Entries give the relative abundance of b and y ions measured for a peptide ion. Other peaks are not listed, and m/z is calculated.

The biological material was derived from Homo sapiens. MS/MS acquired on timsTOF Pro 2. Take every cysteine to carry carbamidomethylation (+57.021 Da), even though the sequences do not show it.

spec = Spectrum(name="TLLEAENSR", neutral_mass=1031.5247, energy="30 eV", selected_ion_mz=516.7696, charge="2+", productMz=np.array([215.139, 262.151, 328.223, 376.194, 457.266, 505.237, 576.274, 705.316, 818.400, 931.484]), rel_int=np.array([12, 23, 17, 21, 4, 22, 100, 79, 66, 4]), label=["b2", "y2", "b3", "y3", "b4", "y4", "y5", "y6", "y7", "y8"])

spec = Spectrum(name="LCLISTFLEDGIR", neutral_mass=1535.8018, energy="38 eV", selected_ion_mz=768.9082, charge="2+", productMz=np.array([274.122, 345.224, 387.206, 460.251, 500.290, 587.322, 589.294, 688.370, 702.378, 835.438, 849.446, 950.494, 1037.526, 1150.610, 1263.694, 1423.725]), rel_int=np.array([50, 30, 100, 19, 19, 6, 27, 2, 18, 13, 12, 22, 51, 49, 30, 3]), label=["b2", "y3", "b3", "y4", "b4", "b5", "y5", "b6", "y6", "b7", "y7", "y8", "y9", "y10", "y11", "y12"])

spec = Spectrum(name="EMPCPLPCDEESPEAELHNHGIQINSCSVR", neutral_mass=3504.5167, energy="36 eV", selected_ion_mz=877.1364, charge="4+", productMz=np.array([482.237, 518.174, 521.250, 608.282, 722.325, 728.311, 761.371, 817.913, 835.409, 882.434, 917.952, 963.468, 1031.000, 1074.516, 1076.552, 1133.573, 1139.037, 1203.559, 1229.464, 1261.072, 1270.632, 1272.035, 1389.614, 1445.538, 1494.682]), rel_int=np.array([25, 9, 24, 33, 25, 9, 23, 46, 25, 9, 20, 48, 62, 100, 45, 57, 26, 51, 9, 9, 19, 11, 9, 25, 9]), label=["y8++", "b4", "y4", "y5", "y6", "b6", "y13++", "y14++", "y7", "y15++", "y16++", "y8", "y18++", "y19++", "y9", "y10", "y20++", "y21++", "b10", "y22++", "y11", "b22++", "y24++", "b12", "y26++"])

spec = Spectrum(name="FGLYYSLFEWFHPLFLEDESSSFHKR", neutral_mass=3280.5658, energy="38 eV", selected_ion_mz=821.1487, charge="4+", productMz=np.array([318.181, 381.206, 440.273, 481.245, 587.341, 761.405, 846.423, 848.437, 914.952, 977.480, 988.487, 1221.549, 1482.703]), rel_int=np.array([66, 100, 53, 12, 32, 85, 56, 49, 25, 28, 49, 14, 54]), label=["b3", "y6++", "y3", "b4", "y4", "y6", "y14++", "y7", "y15++", "y8", "y16++", "y10", "y23++"])

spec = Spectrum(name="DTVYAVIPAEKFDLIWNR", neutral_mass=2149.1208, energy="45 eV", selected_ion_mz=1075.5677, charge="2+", productMz=np.array([316.150, 550.251, 649.319, 701.409, 762.403, 859.456, 963.505, 1388.732, 1671.922]), rel_int=np.array([88, 64, 92, 20, 20, 68, 58, 100, 44]), label=["b3", "b5", "b6", "y5", "b7", "b8", "y7", "y11", "y14"])

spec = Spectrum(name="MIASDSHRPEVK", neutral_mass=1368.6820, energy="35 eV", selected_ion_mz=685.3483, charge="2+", productMz=np.array([245.132, 246.181, 316.169, 472.277, 518.228, 605.260, 628.378, 742.319, 765.437, 852.469, 898.420, 967.496, 1054.528, 1124.515, 1125.565, 1223.584]), rel_int=np.array([52, 48, 41, 77, 54, 56, 57, 36, 52, 43, 34, 16, 54, 34, 100, 90]), label=["b2", "y2", "b3", "y4", "b5", "b6", "y5", "b7", "y6", "y7", "b8", "y8", "y9", "b10", "y10", "b11"])

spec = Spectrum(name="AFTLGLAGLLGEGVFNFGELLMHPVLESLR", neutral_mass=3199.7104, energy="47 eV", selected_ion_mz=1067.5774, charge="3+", productMz=np.array([320.160, 375.235, 433.245, 490.266, 504.278, 603.350, 617.362, 674.387, 716.430, 731.409, 747.411, 813.483, 844.493, 951.501, 957.577, 1001.035, 1014.598, 1029.546, 1081.582, 1094.067, 1122.578, 1143.641, 1179.120, 1194.666, 1235.662, 1264.172, 1299.691, 1299.731, 1307.750, 1356.233, 1384.744, 1446.799, 1493.814]), rel_int=np.array([59, 43, 11, 22, 11, 88, 68, 42, 13, 27, 59, 49, 30, 12, 13, 11, 30, 100, 31, 10, 89, 10, 23, 13, 10, 74, 41, 47, 34, 63, 10, 11, 12]), label=["b3", "y3", "b4", "b5", "y4", "b6", "y5", "b7", "y6", "b8", "y13++", "y7", "b9", "y16++", "b10", "y17++", "b11", "y18++", "y9", "y19++", "y20++", "b12", "y21++", "y10", "y22++", "y23++", "y24++", "b14", "y11", "y25++", "y26++", "b15", "y13"])

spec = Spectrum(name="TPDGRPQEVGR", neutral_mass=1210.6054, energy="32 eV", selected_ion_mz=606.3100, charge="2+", productMz=np.array([527.257, 588.310, 685.363, 881.411, 1037.501]), rel_int=np.array([69, 55, 71, 100, 17]), label=["b5", "y5", "y6", "b8", "b10"])

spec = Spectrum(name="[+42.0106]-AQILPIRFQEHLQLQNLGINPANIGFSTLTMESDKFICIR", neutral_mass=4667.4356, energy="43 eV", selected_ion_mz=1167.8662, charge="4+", productMz=np.array([355.198, 418.744, 649.815, 708.386, 808.949, 865.491, 929.520, 986.542, 1038.540, 1043.084, 1071.595, 1150.574, 1185.158, 1207.596, 1269.203, 1292.649, 1375.748, 1406.212, 1470.241, 1528.327]), rel_int=np.array([18, 89, 68, 76, 68, 18, 39, 74, 47, 100, 82, 16, 35, 34, 34, 69, 18, 97, 81, 19]), label=["b3", "y6++", "y10++", "y5", "b13++", "b14++", "b15++", "b16++", "y8", "b17++", "b18++", "y20++", "b20++", "y21++", "b22++", "y23++", "b11", "y25++", "y26++", "b27++"])

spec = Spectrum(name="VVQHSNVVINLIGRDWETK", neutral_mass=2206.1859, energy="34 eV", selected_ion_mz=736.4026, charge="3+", productMz=np.array([327.203, 464.262, 502.762, 545.804, 559.304, 563.282, 665.337, 678.309, 764.405, 828.957, 863.473, 872.473, 891.432, 976.557, 980.524, 1005.032, 1031.047, 1090.600, 1117.600, 1231.643]), rel_int=np.array([78, 19, 17, 76, 49, 86, 69, 36, 61, 100, 17, 51, 80, 19, 36, 47, 80, 69, 73, 41]), label=["b3", "b4", "y8++", "b10++", "y9++", "y4", "b6", "y5", "b7", "y14++", "b8", "y15++", "y7", "b9", "b17++", "y17++", "b18++", "b10", "y9", "y10"])

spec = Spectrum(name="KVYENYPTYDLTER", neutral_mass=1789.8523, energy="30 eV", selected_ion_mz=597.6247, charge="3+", productMz=np.array([405.209, 447.721, 497.746, 498.245, 518.293, 520.277, 633.320, 634.320, 796.384, 797.383, 897.431, 994.484, 995.483]), rel_int=np.array([64, 23, 75, 9, 100, 21, 50, 57, 47, 67, 52, 29, 46]), label=["y3", "b7++", "y8++", "b8++", "y4", "b4", "y5", "b5", "y6", "b6", "y7", "y8", "b8"])

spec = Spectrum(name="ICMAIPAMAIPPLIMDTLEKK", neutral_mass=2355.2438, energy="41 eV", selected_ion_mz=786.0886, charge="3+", productMz=np.array([274.122, 275.208, 404.250, 405.162, 476.200, 489.270, 517.334, 589.284, 594.339, 618.382, 642.865, 686.336, 699.407, 733.409, 757.374, 864.450, 884.491, 888.414, 941.033, 959.451, 977.534, 1090.618, 1187.670, 1284.723]), rel_int=np.array([28, 7, 7, 41, 73, 29, 37, 32, 15, 21, 84, 23, 40, 34, 8, 16, 17, 15, 21, 26, 15, 7, 15, 100]), label=["b2", "y2", "y3", "b3", "b4", "y8++", "y4", "b5", "y10++", "y5", "y11++", "b6", "y12++", "y6", "b7", "y7", "y16++", "b8", "y17++", "b9", "y8", "y9", "y10", "y11"])

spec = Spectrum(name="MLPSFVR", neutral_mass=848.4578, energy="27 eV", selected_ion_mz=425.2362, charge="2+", productMz=np.array([274.187, 421.256, 508.288, 605.341, 718.425]), rel_int=np.array([24, 15, 76, 100, 7]), label=["y2", "y3", "y4", "y5", "y6"])